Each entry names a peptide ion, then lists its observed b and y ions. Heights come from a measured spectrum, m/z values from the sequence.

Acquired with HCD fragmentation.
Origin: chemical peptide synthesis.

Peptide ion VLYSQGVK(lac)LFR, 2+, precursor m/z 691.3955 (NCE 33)
- 175.119 / 28 (y1)
- 213.160 / 48 (b2)
- 322.187 / 13 (y2)
- 376.223 / 6 (b3)
- 435.271 / 16 (y3)
- 635.388 / 29 (y4)
- 734.456 / 13 (y5)
- 791.477 / 74 (y6)
- 919.536 / 36 (y7)
- 1006.568 / 94 (y8)
- 1169.631 / 100 (y9)
- 1282.715 / 7 (y10)

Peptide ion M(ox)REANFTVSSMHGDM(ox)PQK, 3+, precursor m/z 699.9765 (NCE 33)
- 147.113 / 66 (y1)
- 275.171 / 25 (y2)
- 309.637 / 15 (b5^2)
- 372.224 / 73 (y3)
- 383.171 / 20 (b6^2)
- 414.687 / 60 (y7^2)
- 433.695 / 64 (b7^2)
- 480.207 / 18 (y8^2)
- 504.223 / 11 (b4)
- 519.260 / 54 (y4)
- 523.723 / 20 (y9^2)
- 567.239 / 27 (y10^2)
- 618.266 / 100 (b5)
- 634.286 / 12 (y5)
- 691.308 / 80 (y6)
- 704.311 / 19 (b12^2)
- 732.822 / 10 (b13^2)
- 765.335 / 91 (b6)
- 790.335 / 96 (b14^2)
- 828.367 / 99 (y7)
- 863.853 / 66 (b15^2)
- 866.383 / 100 (b7)
- 959.407 / 29 (y8)
- 965.451 / 37 (b8)
- 1046.439 / 43 (y9)
- 1052.483 / 21 (b9)
- 1133.471 / 49 (y10)
- 1139.515 / 27 (b10)
- 1232.540 / 18 (y11)
- 1270.555 / 58 (b11)

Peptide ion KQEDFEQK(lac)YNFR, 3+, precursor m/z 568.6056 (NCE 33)
- 175.119 / 22 (y1)
- 257.161 / 5 (b2)
- 300.150 / 2 (y4^2)
- 322.187 / 17 (y2)
- 386.203 / 6 (b3)
- 400.208 / 4 (y5^2)
- 436.230 / 42 (y3)
- 501.230 / 23 (b4)
- 553.262 / 3 (b8^2)
- 599.294 / 100 (y4)
- 602.293 / 1 (y8^2)
- 648.299 / 21 (b5)
- 777.341 / 13 (b6)
- 799.410 / 46 (y5)
- 905.400 / 16 (b7)
- 927.468 / 19 (y6)
- 1056.511 / 2 (y7)
- 1105.516 / 3 (b8)

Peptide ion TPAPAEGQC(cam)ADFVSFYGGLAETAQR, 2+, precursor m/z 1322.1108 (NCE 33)
- 175.119 / 32 (y1)
- 199.108 / 42 (b2)
- 270.145 / 33 (b3)
- 438.235 / 18 (b5)
- 475.262 / 34 (y4)
- 675.342 / 43 (y6)
- 788.426 / 21 (y7)
- 845.448 / 27 (y8)
- 902.469 / 85 (y9)
- 1065.532 / 50 (y10)
- 1187.542 / 18 (y22^2)
- 1212.601 / 39 (y11)
- 1299.633 / 100 (y12)
- 1398.701 / 43 (y13)
- 1545.770 / 56 (y14)

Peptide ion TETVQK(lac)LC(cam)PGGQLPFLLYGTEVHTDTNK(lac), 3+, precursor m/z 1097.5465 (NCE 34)
- 110.071 / 41 (y1^2)
- 231.098 / 31 (b2)
- 332.145 / 44 (b3)
- 549.251 / 29 (y4)
- 1130.068 / 46 (y20^2)
- 1173.538 / 100 (y10)
- 1336.602 / 74 (y11)
- 1449.686 / 34 (y12)
- 1806.891 / 55 (y15)

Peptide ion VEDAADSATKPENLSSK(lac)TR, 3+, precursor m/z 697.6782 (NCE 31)
- 175.119 / 14 (y1)
- 229.118 / 51 (b2)
- 276.167 / 4 (y2)
- 282.161 / 2 (y4^2)
- 325.677 / 2 (y5^2)
- 344.145 / 41 (b3)
- 415.182 / 11 (b4)
- 476.283 / 4 (y3)
- 486.219 / 13 (b5)
- 543.259 / 4 (b11^2)
- 552.288 / 13 (y9^2)
- 601.246 / 7 (b6)
- 616.336 / 12 (y10^2)
- 650.347 / 19 (y5)
- 664.802 / 1 (b13^2)
- 666.859 / 6 (y11^2)
- 702.378 / 13 (y12^2)
- 745.894 / 35 (y13^2)
- 763.431 / 4 (y6)
- 764.860 / 1 (b15^2)
- 803.408 / 31 (y14^2)
- 838.926 / 42 (y15^2)
- 860.363 / 1 (b9)
- 874.445 / 20 (y16^2)
- 877.474 / 10 (y7)
- 931.958 / 69 (y17^2)
- 988.458 / 3 (b10)
- 996.479 / 21 (y18^2)
- 1006.516 / 2 (y8)
- 1103.569 / 100 (y9)
- 1231.664 / 7 (y10)
- 1332.712 / 7 (y11)
- 1403.749 / 1 (y12)
- 1490.781 / 1 (y13)

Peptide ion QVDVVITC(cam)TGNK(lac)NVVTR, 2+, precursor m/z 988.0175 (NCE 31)
- 175.119 / 43 (y1)
- 228.134 / 47 (b2)
- 276.167 / 35 (y2)
- 343.161 / 79 (b3)
- 375.235 / 15 (y3)
- 442.230 / 100 (b4)
- 474.303 / 20 (y4)
- 530.791 / 5 (y9^2)
- 541.298 / 74 (b5)
- 588.346 / 4 (y5)
- 717.872 / 12 (y12^2)
- 788.462 / 4 (y6)
- 902.505 / 5 (y7)
- 959.527 / 33 (y8)
- 1060.575 / 36 (y9)
- 1533.805 / 13 (y13)
- 1600.800 / 54 (b14)

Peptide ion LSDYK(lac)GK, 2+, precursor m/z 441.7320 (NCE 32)
- 147.113 / 7 (y1)
- 201.123 / 24 (b2)
- 204.134 / 17 (y2)
- 316.150 / 3 (b3)
- 341.674 / 1 (y5^2)
- 404.250 / 34 (y3)
- 479.214 / 7 (b4)
- 567.314 / 28 (y4)
- 682.341 / 55 (y5)
- 769.373 / 100 (y6)

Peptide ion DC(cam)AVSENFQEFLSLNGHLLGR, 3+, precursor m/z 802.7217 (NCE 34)
- 175.119 / 68 (y1)
- 232.140 / 25 (y2)
- 276.065 / 87 (b2)
- 345.224 / 26 (y3)
- 347.102 / 98 (b3)
- 458.309 / 28 (y4)
- 652.389 / 29 (y6)
- 766.432 / 49 (y7)
- 872.960 / 16 (y15^2)
- 879.516 / 35 (y8)
- 966.548 / 100 (y9)
- 1079.632 / 73 (y10)
- 1226.700 / 72 (y11)
- 1355.743 / 45 (y12)
- 1483.802 / 23 (y13)

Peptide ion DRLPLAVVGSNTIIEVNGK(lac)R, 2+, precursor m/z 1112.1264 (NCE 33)
- 175.119 / 29 (y1)
- 272.135 / 14 (b2)
- 385.219 / 8 (b3)
- 432.257 / 5 (y3)
- 546.299 / 4 (y4)
- 595.356 / 4 (b5)
- 645.368 / 24 (y5)
- 666.393 / 6 (b6)
- 765.462 / 7 (b7)
- 774.410 / 3 (y6)
- 864.530 / 8 (b8)
- 887.495 / 6 (y7)
- 920.020 / 4 (y17^2)
- 1000.579 / 4 (y8)
- 1054.613 / 100 (y19^2)
- 1101.626 / 5 (y9)
- 1122.627 / 4 (b11)
- 1302.701 / 4 (y11)
- 1336.758 / 8 (b13)
- 1359.723 / 24 (y12)
- 1449.842 / 9 (b14)
- 1458.791 / 15 (y13)
- 1557.859 / 9 (y14)
- 1578.885 / 14 (b15)
- 1628.897 / 9 (y15)
- 1839.033 / 16 (y17)
- 1952.118 / 4 (y18)

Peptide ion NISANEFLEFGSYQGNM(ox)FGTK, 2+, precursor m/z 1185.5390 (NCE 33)
- 147.113 / 43 (y1)
- 228.134 / 100 (b2)
- 305.182 / 35 (y3)
- 315.166 / 28 (b3)
- 452.250 / 43 (y4)
- 713.329 / 22 (y6)
- 770.350 / 51 (y7)
- 1061.472 / 37 (y9)
- 1205.526 / 75 (y11)
- 1352.594 / 76 (y12)
- 1481.637 / 28 (y13)
- 1594.721 / 36 (y14)

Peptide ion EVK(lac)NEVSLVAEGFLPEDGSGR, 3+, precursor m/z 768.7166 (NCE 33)
- 175.119 / 14 (y1)
- 229.118 / 8 (b2)
- 232.140 / 2 (y2)
- 359.162 / 21 (y7^2)
- 376.194 / 34 (y4)
- 429.234 / 6 (b3)
- 486.256 / 3 (b8^2)
- 491.221 / 10 (y5)
- 535.790 / 7 (b9^2)
- 543.277 / 6 (b4)
- 571.309 / 6 (b10^2)
- 620.263 / 7 (y6)
- 672.320 / 7 (b5)
- 717.316 / 100 (y7)
- 771.388 / 6 (b6)
- 830.400 / 18 (y8)
- 858.420 / 6 (b7)
- 971.504 / 12 (b8)
- 977.469 / 13 (y9)
- 1034.490 / 30 (y10)
- 1070.573 / 6 (b9)
- 1141.610 / 5 (b10)
- 1163.533 / 10 (y11)
- 1234.570 / 16 (y12)